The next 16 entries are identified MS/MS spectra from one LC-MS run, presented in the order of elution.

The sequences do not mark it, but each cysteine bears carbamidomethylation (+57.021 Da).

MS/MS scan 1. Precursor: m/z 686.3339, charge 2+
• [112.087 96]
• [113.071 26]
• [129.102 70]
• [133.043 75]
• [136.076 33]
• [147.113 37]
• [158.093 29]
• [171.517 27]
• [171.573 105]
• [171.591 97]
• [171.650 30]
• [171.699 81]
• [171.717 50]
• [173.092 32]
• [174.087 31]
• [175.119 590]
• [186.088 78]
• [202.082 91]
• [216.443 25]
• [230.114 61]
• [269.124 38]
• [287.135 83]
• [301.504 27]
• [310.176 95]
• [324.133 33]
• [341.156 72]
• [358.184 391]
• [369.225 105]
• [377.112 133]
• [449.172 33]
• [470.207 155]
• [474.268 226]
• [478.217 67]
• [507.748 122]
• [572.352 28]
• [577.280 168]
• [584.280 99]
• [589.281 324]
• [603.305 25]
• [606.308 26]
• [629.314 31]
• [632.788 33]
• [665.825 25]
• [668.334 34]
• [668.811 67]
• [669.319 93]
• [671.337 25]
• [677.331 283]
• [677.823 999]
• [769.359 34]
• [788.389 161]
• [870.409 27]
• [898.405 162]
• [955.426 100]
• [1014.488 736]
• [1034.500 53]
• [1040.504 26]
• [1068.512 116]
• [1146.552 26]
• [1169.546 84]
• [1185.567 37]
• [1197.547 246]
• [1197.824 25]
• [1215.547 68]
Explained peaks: immonium R-NH3 112.087, y1-NH3 158.093, a2 174.087, y1 175.119, int. AN 186.088, b2 202.082, y2-NH3 287.135, b3-NH3 341.156, b3 358.184, y4 474.268, b9(2+) 478.217, y9(2+) 507.748, y10-NH3(2+) 577.280, b5 584.280, y5 603.305, y11(2+) 629.314, p-H2O(2+) 677.331, p-NH3(2+) 677.823, b7 769.359, y7 788.389, a8 870.409, b8 898.405, b9 955.426, y9 1014.488, b10 1068.512, b11 1197.547
Match: NSRPEANEGLER (secure)

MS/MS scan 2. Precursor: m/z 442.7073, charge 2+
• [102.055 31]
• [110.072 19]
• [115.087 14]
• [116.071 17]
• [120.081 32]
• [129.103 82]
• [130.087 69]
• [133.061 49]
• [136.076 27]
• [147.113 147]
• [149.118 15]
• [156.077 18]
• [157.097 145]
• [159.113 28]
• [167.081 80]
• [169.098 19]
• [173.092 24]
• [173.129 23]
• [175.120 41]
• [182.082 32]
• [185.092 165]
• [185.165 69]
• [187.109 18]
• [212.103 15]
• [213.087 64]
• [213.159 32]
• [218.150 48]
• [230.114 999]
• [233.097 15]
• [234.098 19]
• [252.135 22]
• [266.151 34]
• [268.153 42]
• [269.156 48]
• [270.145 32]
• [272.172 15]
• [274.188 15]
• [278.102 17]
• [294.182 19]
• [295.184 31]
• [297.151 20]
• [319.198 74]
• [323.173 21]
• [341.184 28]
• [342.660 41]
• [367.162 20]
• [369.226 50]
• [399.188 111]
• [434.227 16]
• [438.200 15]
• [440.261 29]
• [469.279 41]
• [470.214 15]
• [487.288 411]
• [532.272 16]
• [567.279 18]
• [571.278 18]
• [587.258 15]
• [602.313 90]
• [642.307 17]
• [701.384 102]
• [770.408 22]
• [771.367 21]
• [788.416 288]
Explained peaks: y1 175.120, y2 272.172, y3 369.226, y4 440.261, y8 771.367
Match: [+42.0106]-AGGGCAPPR (probable)

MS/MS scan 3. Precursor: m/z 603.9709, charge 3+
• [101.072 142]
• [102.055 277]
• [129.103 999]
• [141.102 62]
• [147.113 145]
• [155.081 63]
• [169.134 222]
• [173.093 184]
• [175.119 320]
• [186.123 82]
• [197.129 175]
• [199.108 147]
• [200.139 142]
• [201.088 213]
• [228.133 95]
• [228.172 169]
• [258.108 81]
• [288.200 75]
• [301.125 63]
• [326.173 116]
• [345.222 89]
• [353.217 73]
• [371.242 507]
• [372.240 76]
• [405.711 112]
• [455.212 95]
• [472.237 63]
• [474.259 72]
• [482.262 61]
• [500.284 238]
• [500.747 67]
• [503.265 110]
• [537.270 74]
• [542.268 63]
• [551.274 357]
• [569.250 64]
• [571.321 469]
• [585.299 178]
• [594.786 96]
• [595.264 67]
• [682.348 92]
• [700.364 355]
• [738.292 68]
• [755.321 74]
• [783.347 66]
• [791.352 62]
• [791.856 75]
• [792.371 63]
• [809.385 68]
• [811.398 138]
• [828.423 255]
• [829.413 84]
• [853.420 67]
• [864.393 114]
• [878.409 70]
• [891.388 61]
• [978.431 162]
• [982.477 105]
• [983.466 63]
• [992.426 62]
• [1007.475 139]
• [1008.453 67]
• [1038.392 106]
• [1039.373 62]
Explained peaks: immonium Q 101.072, immonium E 102.055, y1 175.119, y3(2+) 186.123, b2 228.172, int. PVE 326.173, y3 371.242, y7-H2O(2+) 405.711, int. PVEE 455.212, y4 500.284, y5 571.321, y6-H2O 682.348, y6 700.364, b15-H2O(2+) 809.385, y7-NH3 811.398, y7 828.423, b9 982.477
Match: VKPVEENGEQEAEPVR (probable)

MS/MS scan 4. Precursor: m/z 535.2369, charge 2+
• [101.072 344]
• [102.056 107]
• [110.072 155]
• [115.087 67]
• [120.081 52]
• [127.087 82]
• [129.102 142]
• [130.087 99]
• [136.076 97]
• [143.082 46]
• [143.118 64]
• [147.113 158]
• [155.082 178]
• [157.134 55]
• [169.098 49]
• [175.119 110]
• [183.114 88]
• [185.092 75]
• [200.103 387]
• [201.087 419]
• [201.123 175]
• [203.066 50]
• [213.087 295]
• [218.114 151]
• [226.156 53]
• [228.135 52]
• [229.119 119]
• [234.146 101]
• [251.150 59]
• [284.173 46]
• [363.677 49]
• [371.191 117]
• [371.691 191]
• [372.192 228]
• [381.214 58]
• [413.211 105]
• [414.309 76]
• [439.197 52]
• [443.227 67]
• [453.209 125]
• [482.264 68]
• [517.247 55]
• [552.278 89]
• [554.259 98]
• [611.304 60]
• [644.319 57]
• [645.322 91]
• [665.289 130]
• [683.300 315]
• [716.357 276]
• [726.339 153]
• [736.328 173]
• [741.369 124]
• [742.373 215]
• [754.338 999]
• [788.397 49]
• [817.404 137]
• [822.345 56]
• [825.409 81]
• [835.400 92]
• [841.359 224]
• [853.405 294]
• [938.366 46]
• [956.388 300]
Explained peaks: immonium E 102.056, immonium F 120.081, y1-H2O 129.102, y1-NH3 130.087, y1 147.113, a2 201.123, b2 229.119, y2 234.146, y3 381.214, y4 482.264, y5 611.304, y6 726.339, y7 841.359, y8 956.388
Match: LDDDETFSK (secure)

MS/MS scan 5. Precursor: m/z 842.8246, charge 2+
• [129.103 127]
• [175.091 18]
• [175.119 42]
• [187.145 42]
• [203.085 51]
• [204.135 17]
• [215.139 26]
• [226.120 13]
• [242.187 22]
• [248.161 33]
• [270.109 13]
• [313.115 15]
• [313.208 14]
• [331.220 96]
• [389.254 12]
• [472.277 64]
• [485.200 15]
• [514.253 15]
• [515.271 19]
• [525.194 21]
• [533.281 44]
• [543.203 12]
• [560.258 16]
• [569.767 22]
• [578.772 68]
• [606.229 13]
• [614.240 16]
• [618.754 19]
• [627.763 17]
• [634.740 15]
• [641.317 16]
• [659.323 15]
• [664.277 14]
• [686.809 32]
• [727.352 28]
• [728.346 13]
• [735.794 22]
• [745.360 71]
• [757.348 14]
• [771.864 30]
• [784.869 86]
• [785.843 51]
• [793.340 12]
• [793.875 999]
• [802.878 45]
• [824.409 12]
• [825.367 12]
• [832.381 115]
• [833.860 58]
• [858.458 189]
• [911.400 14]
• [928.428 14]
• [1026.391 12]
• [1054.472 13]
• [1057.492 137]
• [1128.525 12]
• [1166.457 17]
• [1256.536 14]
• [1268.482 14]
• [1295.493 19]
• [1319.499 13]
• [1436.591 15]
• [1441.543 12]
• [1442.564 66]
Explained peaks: y1-H2O 129.103, a2 175.091, b2 203.085, y2 204.135, y10(2+) 606.229, y11(2+) 634.740, b9-CH4SO 911.400, y11 1268.482, y12-CH4SO 1319.499
Match: MAVDGPEQM[+15.9949]EM[+15.9949]DDGK (probable)

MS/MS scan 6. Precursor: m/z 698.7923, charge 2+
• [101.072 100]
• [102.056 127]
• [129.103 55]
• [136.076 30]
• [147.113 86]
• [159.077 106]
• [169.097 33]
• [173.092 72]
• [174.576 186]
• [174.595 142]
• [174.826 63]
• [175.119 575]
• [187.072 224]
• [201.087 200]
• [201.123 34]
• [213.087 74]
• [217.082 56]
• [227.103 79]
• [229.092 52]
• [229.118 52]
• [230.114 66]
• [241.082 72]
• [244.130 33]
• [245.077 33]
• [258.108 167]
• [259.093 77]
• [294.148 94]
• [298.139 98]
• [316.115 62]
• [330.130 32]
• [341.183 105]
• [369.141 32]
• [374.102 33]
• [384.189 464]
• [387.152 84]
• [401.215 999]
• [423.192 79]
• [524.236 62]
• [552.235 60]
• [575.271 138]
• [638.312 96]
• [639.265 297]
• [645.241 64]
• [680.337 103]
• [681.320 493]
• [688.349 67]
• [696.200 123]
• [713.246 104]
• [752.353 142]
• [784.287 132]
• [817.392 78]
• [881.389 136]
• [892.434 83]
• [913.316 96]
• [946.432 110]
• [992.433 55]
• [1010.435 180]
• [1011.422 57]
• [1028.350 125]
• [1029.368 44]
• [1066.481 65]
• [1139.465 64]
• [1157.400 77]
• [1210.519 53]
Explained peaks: immonium E 102.056, y1-H2O 129.103, y1 147.113, a2 159.077, b2 187.072, a3 230.114, b3 258.108, y2 294.148, int. DAE 316.115, int. AEE 330.130, b4-H2O 369.141, b4 387.152, y3 423.192, y4 552.235, y5-CH4SO 575.271, y5 639.265, b6 645.241, y6-CH4SO 688.349, y6 752.353, y7-CH4SO 817.392, y7 881.389, y8-CH4SO 946.432, y8-H2O 992.433, y8 1010.435, y9 1139.465, y10 1210.519
Match: ADAEEEISEEM[+15.9949]K (secure)

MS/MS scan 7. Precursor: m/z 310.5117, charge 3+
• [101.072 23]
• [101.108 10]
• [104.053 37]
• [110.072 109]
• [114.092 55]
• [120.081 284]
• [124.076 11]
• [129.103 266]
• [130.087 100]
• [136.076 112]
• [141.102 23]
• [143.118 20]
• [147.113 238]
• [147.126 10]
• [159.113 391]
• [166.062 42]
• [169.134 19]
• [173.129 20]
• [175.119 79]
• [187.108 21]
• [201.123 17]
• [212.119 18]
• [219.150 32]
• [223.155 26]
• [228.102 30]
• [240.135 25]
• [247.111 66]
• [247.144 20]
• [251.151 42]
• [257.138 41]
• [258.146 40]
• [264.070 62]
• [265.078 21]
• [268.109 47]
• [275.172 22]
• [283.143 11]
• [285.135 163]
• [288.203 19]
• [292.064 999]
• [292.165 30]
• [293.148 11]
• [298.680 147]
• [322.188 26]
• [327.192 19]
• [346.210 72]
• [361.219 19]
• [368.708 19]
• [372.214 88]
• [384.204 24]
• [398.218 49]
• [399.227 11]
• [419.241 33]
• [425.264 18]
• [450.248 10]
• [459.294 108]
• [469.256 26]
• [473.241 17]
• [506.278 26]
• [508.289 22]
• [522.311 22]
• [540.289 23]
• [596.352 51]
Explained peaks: immonium Q 101.072, immonium K 101.108, immonium H 110.072, immonium F 120.081, y1-H2O 129.103, y1-NH3 130.087, y1 147.113, a2 159.113, b2 187.108, y2-NH3 258.146, y2 275.172, y5(2+) 298.680, int. HIA 322.188, y3 346.210, y6(2+) 372.214, int. VFH 384.204, int. FHI 398.218, int. HIAQ 450.248, y4 459.294, int. FHIA 469.256, y5 596.352
Match: SVFHIAQK (secure)

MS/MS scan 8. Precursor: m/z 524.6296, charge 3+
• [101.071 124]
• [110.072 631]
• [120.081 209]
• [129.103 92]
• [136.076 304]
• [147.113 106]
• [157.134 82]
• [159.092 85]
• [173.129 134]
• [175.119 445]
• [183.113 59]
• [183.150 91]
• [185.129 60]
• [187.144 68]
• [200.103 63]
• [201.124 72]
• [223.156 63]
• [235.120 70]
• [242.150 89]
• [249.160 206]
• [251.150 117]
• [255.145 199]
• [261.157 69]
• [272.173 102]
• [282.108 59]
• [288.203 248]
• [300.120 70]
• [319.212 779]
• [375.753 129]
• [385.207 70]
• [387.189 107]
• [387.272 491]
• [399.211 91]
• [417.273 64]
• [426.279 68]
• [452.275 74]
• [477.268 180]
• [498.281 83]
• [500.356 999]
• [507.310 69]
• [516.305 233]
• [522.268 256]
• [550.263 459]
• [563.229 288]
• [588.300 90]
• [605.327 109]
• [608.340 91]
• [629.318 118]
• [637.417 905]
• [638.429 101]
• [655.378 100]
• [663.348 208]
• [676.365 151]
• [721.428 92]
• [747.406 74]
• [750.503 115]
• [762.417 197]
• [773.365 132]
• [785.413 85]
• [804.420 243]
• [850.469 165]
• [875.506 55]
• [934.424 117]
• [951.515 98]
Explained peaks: immonium Q 101.071, y1-H2O 129.103, y1 147.113, b2 242.150, y5 477.268, y6-NH3 588.300, y6 605.327, b6 655.378, y7 676.365, y8 747.406, y9 804.420
Match: IQQLTALGAAQGATTK (probable)

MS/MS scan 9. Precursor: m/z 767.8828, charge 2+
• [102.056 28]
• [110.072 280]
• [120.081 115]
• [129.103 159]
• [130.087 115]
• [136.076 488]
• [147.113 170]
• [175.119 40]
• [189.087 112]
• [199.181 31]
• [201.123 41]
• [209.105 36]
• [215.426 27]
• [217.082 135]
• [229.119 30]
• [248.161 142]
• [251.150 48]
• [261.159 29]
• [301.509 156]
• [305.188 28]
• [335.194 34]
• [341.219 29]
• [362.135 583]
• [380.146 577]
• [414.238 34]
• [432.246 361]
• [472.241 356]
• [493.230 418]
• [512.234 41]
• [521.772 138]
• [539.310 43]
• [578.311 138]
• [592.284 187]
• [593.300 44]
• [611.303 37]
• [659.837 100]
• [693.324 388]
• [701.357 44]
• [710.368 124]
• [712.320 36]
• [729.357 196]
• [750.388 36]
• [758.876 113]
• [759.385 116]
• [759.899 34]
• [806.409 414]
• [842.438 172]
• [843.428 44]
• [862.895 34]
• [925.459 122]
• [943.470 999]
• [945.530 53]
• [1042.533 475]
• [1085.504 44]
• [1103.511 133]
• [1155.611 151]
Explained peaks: immonium H 110.072, y1-H2O 129.103, y1-NH3 130.087, immonium Y 136.076, y1 147.113, a2 189.087, b2 217.082, y2 248.161, int. HL 251.150, y3 335.194, b3-H2O 362.135, b3 380.146, y4-H2O 414.238, y4 432.246, b4 493.230, y9(2+) 521.772, y10(2+) 578.311, y5 592.284, y11(2+) 659.837, y6 693.324, y12-H2O(2+) 701.357, y12(2+) 710.368, b6 729.357, p-H2O(2+) 758.876, y7 806.409, b7 842.438, y8-H2O 925.459, y9 1042.533, b9-H2O 1085.504, b9 1103.511, y10 1155.611
Match: DTYLVHLTCPSTK (secure)

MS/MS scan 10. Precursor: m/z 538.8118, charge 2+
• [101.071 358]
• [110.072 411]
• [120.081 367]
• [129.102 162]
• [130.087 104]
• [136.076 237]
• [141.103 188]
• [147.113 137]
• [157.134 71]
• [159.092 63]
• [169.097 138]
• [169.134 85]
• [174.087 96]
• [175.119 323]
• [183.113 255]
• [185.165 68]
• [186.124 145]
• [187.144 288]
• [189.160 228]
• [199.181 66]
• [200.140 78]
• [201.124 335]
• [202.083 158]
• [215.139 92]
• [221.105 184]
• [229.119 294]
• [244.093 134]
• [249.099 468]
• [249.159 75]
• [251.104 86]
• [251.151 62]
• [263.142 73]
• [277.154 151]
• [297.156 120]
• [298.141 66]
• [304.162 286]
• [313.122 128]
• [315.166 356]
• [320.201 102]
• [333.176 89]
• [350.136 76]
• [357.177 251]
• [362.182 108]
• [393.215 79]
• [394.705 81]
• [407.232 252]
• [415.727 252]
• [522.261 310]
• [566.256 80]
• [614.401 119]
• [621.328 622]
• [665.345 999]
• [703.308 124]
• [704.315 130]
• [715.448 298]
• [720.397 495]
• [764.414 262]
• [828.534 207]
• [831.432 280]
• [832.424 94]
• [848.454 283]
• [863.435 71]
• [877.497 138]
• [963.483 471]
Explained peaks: immonium Q 101.071, immonium H 110.072, y1 175.119, a2 221.105, b2 249.099, b3 362.182, y5 614.401, y6 715.448, y7 828.534
Match: [-17.0265]-QHLTNVLIR (probable)

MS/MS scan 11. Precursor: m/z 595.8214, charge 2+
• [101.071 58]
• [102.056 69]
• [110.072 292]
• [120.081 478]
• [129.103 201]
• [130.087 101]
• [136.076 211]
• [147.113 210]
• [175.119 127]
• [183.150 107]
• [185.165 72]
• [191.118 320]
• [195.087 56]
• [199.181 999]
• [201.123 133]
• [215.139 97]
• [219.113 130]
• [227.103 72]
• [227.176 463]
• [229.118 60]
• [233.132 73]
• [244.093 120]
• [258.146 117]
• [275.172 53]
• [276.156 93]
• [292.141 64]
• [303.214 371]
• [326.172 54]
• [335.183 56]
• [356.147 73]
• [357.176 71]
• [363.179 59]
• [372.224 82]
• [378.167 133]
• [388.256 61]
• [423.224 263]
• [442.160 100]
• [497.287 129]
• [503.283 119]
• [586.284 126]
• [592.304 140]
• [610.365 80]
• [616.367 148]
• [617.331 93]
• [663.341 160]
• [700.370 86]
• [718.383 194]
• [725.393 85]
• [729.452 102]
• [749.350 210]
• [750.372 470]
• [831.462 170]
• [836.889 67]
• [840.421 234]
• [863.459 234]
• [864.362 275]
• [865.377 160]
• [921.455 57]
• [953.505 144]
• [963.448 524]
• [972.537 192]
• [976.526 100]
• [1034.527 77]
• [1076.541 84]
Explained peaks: immonium Q 101.071, immonium F 120.081, y1-H2O 129.103, y1-NH3 130.087, y1 147.113, a2 191.118, b2 219.113, y2-NH3 258.146, y2 275.172, y3 388.256, y4 503.283, y5 616.367, y6 729.452, y8 972.537
Match: AFDQLLDLQK (probable)
Likely also present: LPGHAGSVNELAFHPEEPIILSASSDKR/5 at m/z 595.11, with y1 175.119, y2 303.214, y5 592.304, y6 663.341, y7 750.372, y8 863.459

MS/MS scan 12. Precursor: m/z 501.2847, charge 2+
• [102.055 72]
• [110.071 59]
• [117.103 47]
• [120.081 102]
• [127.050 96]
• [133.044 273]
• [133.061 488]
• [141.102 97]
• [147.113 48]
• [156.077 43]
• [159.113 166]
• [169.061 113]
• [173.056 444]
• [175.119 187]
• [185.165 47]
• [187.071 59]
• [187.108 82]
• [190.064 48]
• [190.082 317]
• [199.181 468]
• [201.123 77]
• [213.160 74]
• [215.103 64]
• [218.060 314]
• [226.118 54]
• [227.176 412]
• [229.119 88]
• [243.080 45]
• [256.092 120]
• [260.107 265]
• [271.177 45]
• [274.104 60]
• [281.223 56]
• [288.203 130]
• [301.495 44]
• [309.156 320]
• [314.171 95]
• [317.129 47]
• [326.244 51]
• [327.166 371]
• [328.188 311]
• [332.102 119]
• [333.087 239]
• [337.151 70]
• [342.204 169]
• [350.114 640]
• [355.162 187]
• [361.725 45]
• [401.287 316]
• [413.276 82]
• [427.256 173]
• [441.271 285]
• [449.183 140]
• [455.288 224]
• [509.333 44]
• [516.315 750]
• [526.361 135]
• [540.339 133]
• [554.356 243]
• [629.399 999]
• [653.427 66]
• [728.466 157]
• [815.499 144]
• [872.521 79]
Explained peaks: a1 102.055, b2-H2O 169.061, y1 175.119, b2 187.071, b3-H2O 256.092, y2-NH3 271.177, b3 274.104, y2 288.203, int. VLD 328.188, int. LDI 342.204, b4-H2O 355.162, y3 401.287, int. VLDI 441.271, int. LDIL 455.288, y4 516.315, y5 629.399, y6 728.466, y7 815.499, y8 872.521
Match: EGSVLDILR (secure)

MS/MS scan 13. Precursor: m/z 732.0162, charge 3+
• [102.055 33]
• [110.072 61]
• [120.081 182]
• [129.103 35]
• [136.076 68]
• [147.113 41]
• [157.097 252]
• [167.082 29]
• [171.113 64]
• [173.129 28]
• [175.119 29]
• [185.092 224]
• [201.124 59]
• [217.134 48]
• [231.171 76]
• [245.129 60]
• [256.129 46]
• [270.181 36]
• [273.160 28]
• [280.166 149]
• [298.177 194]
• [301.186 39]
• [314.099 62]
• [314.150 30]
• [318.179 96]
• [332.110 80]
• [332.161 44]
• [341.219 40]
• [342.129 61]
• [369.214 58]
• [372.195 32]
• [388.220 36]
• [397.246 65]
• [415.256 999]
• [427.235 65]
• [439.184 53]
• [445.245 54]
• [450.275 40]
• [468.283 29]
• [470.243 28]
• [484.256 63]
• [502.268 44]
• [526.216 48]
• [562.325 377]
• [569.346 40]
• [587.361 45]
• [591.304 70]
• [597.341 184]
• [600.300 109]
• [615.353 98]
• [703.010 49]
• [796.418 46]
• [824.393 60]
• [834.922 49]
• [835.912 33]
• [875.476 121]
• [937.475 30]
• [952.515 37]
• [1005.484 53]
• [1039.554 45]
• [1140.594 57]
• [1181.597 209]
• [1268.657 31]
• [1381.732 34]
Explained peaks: immonium E 102.055, immonium H 110.072, immonium F 120.081, y1-H2O 129.103, y1 147.113, a2 157.097, b2-H2O 167.082, b2 185.092, y3 301.186, int. PED 342.129, y4 388.220, int. PPED 439.184, int. PFIS 445.245, b5 526.216, y11(2+) 591.304, y6 600.300, y20(3+) 703.010, y8 824.393, y16(2+) 834.922, y9 937.475, y19(2+) 1005.484, y11 1181.597
Match: SPPEDPFGSVPFISHPDSPGK (probable)

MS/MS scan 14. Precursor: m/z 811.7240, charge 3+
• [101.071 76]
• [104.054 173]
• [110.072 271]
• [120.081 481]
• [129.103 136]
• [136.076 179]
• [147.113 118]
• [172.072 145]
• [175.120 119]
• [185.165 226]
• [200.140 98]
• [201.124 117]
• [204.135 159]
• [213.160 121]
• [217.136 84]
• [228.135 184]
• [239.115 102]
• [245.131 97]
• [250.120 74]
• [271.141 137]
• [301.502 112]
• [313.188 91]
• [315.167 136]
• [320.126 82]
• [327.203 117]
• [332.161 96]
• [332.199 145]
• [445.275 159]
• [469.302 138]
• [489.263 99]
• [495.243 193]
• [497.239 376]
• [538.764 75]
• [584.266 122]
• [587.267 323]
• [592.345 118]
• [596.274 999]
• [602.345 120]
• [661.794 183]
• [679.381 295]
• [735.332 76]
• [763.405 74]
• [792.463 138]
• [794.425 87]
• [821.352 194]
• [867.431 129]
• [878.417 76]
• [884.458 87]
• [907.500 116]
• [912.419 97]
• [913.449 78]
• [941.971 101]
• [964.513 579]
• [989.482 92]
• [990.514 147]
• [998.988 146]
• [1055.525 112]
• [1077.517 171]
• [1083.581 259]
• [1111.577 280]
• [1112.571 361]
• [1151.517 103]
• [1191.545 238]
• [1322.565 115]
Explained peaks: immonium Q 101.071, immonium M 104.054, immonium H 110.072, immonium F 120.081, y1-H2O 129.103, y1 147.113, int. IS 201.124, y2 204.135, b2 239.115, b4(2+) 245.131, y3-NH3 315.167, int. FGD 320.126, y3 332.199, y4 445.275, b4 489.263, b10(2+) 495.243, b11(2+) 538.764, b12-H2O(2+) 587.267, y5 592.345, b12(2+) 596.274, b5 602.345, b13(2+) 661.794, y6 679.381, b14(2+) 735.332, y7 792.463, b16(2+) 821.352, y8 907.500, b18-H2O(2+) 912.419, y9 964.513, b10 989.482, y10 1111.577, y10 M+1 1112.571, b12 1191.545, b13 1322.565
Match: HTIHIGSGGESDMFGDISFLQGK (secure)

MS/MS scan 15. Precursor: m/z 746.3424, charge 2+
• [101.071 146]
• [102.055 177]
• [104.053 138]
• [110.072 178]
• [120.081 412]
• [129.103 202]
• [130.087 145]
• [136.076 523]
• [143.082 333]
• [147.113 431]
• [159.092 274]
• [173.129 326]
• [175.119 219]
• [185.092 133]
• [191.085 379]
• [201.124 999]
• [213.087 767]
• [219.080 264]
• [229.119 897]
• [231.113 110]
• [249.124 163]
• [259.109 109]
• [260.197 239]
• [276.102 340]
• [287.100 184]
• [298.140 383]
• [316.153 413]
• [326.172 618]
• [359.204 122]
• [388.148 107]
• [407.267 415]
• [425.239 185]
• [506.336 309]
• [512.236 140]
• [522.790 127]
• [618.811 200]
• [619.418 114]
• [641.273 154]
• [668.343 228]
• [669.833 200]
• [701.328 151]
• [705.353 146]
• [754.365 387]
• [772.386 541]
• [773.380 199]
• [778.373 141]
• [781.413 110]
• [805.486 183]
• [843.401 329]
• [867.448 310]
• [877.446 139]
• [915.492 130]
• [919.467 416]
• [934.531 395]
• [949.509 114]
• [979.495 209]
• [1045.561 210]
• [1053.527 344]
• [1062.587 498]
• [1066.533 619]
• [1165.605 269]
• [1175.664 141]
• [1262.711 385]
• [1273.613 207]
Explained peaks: immonium E 102.055, immonium M 104.053, y1-H2O 129.103, y1-NH3 130.087, immonium Y 136.076, y1 147.113, immonium W 159.092, a2 191.085, b2 219.080, b3 276.102, y4 512.236, y5 641.273, y6 754.365, y7 867.448, y8 1053.527, y10 1273.613
Match: SMGYWILEDYSK (secure)

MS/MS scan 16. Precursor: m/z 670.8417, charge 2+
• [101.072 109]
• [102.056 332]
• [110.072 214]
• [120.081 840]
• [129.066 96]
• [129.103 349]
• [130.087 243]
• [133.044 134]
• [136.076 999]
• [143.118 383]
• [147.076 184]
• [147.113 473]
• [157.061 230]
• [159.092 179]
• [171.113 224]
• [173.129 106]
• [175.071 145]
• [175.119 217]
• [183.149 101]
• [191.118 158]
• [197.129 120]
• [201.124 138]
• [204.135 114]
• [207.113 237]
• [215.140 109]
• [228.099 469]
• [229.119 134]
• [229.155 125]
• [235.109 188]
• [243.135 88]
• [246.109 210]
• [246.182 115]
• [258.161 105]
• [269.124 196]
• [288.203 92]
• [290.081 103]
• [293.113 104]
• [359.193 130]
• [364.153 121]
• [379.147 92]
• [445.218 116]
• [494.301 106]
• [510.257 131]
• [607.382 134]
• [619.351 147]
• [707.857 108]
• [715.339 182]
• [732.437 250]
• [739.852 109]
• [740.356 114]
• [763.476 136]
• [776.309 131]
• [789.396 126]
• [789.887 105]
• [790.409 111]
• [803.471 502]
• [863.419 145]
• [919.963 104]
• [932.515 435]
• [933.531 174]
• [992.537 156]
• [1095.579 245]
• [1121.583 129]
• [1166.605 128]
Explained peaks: immonium E 102.056, y1-H2O 129.103, y1-NH3 130.087, immonium Y 136.076, a2 147.076, y1 147.113, b2-H2O 157.061, b2 175.071, b3-H2O 228.099, y2-NH3 229.155, b3 246.109, y2 246.182, int. AYE 364.153, y5 619.351, y6 732.437, y7 803.471, y8 932.515, y9 1095.579
Match: SSAYEALMEIVK (secure)

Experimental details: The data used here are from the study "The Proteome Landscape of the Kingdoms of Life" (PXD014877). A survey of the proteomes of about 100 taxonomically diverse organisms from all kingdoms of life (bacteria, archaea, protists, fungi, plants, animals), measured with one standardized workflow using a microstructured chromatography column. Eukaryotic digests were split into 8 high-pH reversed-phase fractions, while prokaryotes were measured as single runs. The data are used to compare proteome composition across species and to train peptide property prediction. Recorded for this sample: organism: Gallus gallus; fraction: high-pH fraction 7. Enzyme: trypsin. Instrument: Q Exactive; fragmentation: HCD.